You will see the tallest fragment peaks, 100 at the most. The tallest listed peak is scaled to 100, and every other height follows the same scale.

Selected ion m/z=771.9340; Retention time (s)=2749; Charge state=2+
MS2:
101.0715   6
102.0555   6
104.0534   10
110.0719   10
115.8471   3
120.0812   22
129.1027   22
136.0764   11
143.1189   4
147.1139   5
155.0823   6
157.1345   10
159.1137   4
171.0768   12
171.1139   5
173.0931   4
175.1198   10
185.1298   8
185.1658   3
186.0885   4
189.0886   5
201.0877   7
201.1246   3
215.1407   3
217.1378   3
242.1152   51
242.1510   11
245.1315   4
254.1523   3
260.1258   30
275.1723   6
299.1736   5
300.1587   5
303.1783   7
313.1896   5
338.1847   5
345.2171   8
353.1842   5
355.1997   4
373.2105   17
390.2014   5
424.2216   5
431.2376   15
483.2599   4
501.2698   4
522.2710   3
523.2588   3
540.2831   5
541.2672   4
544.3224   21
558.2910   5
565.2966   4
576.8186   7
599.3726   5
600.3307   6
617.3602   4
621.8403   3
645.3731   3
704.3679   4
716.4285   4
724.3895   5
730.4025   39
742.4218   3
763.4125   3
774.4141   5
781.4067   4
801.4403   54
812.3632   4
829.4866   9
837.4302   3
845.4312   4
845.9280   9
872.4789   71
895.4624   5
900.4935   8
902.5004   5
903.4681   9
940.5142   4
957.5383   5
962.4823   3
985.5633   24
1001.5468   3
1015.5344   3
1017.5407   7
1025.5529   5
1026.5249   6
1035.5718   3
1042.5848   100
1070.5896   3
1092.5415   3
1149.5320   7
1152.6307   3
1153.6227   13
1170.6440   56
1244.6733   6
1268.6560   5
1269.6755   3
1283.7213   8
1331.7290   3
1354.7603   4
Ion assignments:
101.0715  imm Q
143.1189  internal GL-28
155.0823  internal TA-18
157.1345  internal AL-28
171.0768  b2-18
171.1139  internal GL
173.0931  internal TA
175.1198  y1
185.1298  internal AL
186.0885  internal QG
189.0886  b2
242.1152  b3-18
242.1510  internal LQ
260.1258  b3
299.1736  internal LQG
303.1783  y2
313.1896  internal ALQ
345.2171  a4
355.1997  b4-18
373.2105  b4
431.2376  y3
483.2599  b5-18
501.2698  b5
540.2831  b6-18
541.2672  b6-17
544.3224  y4
558.2910  b6
730.4025  y5
763.4125  precursor-17^2
801.4403  y6
872.4789  y7
985.5633  y8
1025.5529  y9-17
1042.5848  y9
1153.6227  y10-17
1170.6440  y10
1283.7213  y11
1354.7603  y12
Peptide: STALQGLAAWLQQR
Confidence: fairly confident, 90%
Precursor error: +14.3 ppm
Backbone bonds with an ion: 12 of 13
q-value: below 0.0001
Measured neutral mass: 1541.853 Da
Residues the ladder does not order: S1-T2
Probably mixed in: TVHPPLEEMDFVEDYARDLVEPLNGAK, 4+, precursor 771.88. Ions: y1 147.1139, b2 201.1246, y3 275.1723, b3 338.1847, b6 645.3731, b7 774.4141, b8 903.4681, b10 1149.5320

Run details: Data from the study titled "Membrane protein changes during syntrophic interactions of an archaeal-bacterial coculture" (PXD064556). Organisms in this study: Nitratidesulfovibrio vulgaris str. Hildenborough and Methanococcus maripaludis S2. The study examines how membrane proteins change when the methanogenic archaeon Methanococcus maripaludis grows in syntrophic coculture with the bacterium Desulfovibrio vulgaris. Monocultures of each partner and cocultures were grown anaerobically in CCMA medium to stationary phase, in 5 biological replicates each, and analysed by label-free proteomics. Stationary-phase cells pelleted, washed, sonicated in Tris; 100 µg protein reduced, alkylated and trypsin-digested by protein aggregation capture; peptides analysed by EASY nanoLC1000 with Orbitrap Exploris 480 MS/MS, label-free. The sample: material: whole cells; medium: CCMA medium, anaerobic, 37 °C; time: stationary phase. The digesting enzyme was trypsin. Instrument used: Orbitrap Exploris 480. Fragmentation used: HCD.